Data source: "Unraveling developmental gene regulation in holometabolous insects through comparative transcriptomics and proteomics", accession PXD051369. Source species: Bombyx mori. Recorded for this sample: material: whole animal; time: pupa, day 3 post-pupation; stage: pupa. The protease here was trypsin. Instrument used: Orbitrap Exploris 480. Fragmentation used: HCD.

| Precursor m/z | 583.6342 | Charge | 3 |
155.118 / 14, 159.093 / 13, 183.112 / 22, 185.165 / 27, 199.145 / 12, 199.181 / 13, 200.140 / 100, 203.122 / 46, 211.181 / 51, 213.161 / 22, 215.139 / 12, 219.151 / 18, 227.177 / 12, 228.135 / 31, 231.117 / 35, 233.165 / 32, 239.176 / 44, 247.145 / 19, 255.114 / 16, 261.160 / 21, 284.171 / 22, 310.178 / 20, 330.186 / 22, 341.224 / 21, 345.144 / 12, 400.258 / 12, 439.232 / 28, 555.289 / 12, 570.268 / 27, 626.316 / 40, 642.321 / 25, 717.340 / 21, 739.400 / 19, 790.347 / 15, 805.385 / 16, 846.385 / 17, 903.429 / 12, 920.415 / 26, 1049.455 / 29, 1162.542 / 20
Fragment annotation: 284.171 y2 | 555.289 y5 | 642.321 y6 | 805.385 y7 | 920.415 y8 | 1049.455 y9 | 1162.542 y10 | 228.135 b2 | 200.140 a2
Candidates, best first:
* NLLVFLEDYSGDVHK (confidence 0.99)
Elemental formula: C80H121N19O25 | Calculated mass: 1747.8781 Da | Error: +1.5 ppm | Matched intensity: 29% | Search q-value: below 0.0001 | Species: Bombyx mori | Order not fixed by the main ion series: N1-L2, L3-F5, G11-V13, H14-K15